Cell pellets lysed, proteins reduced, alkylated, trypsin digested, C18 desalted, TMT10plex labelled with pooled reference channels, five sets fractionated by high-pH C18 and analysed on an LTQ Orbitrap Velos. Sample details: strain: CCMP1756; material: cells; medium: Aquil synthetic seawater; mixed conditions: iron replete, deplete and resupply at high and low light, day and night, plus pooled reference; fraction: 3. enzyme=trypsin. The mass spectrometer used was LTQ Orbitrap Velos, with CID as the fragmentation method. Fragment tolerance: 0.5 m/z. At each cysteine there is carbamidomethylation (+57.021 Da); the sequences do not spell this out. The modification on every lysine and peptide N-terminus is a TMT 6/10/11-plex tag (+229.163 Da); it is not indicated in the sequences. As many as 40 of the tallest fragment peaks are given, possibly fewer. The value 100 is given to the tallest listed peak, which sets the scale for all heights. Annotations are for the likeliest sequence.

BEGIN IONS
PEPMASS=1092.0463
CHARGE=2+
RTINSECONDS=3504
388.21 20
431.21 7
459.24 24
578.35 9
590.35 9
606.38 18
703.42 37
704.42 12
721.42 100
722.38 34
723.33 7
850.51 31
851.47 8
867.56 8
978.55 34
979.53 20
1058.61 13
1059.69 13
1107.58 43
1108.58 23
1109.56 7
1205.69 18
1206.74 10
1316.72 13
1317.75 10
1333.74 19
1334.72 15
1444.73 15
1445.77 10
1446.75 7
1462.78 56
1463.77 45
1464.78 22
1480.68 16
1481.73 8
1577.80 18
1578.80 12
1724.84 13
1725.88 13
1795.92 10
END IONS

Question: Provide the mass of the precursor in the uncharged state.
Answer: The m/z less the proton mass (1.00728), all multiplied by 2, is 2182.078 Da.

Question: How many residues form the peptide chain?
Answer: The peptide has 18 residues.

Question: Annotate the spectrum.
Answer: 590.35 y6 | 703.42 y7 +L | 979.53 y9 +FE | 1205.69 y11 +EP | 1333.74 y12 +Q | 1462.78 y13 +E | 1577.80 y14 +D | 1724.84 y15 +F | 1795.92 y16 +A | 388.21 b2 +SA | 459.24 b3 +A | 606.38 b4 +F | 721.42 b5 +D | 850.51 b6 +E | 978.55 b7 +Q | 1107.58 b8 +E | 1480.68 b11 +PFE | 1058.61 y10-H2O | 1059.69 y10-NH3 | 1316.72 y12-NH3 | 1444.73 y13-H2O | 431.21 a3 | 578.35 a4 | 704.42 y7 M+1 | 722.38 b5 M+1 | 851.47 b6 M+1 | 1108.58 b8 M+1 | 1206.74 y11 M+1 | 1317.75 y12-NH3 M+1 | 1334.72 y12 M+1 | 1463.77 y13 M+1 | 1481.73 b11 M+1 | 1578.80 y14 M+1 | 1725.88 y15 M+1

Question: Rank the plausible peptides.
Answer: SAAFDEQEPFELSGATVR 0.99

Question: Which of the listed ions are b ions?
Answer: b2, b3, b4, b5, b6, b7, b8 and b11.